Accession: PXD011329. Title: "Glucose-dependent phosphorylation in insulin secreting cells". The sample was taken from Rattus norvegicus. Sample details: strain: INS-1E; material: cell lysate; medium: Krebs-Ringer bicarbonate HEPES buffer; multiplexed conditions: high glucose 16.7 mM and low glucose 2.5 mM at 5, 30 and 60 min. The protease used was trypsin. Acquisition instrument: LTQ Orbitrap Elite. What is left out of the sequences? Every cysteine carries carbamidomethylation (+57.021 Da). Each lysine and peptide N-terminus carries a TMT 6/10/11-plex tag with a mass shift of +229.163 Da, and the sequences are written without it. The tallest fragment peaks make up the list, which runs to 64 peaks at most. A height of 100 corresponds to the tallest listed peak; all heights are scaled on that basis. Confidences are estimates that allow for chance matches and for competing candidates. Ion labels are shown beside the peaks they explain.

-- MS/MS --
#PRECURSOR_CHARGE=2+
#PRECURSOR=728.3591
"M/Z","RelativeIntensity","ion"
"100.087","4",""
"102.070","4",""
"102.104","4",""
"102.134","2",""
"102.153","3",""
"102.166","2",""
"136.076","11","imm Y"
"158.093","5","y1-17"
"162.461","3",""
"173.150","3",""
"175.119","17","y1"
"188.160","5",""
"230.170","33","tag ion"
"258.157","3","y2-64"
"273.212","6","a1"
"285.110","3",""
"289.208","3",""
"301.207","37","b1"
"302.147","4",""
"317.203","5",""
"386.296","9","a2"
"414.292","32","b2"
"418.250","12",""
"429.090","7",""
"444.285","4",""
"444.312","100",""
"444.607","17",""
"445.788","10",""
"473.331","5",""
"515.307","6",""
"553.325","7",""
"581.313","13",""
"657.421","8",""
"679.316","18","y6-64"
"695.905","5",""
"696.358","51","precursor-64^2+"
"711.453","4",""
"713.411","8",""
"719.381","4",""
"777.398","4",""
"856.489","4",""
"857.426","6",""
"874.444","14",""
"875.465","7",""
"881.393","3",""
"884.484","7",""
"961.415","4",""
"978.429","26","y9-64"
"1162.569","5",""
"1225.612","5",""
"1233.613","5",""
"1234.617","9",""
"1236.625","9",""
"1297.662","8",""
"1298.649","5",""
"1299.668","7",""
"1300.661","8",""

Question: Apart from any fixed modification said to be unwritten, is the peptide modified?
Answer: Yes, modified as follows: oxidation on M10.

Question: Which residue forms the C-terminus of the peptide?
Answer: Arginine, i.e. R.

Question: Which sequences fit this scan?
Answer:
#1 AIPSDGNYSM(ox)R (0.99)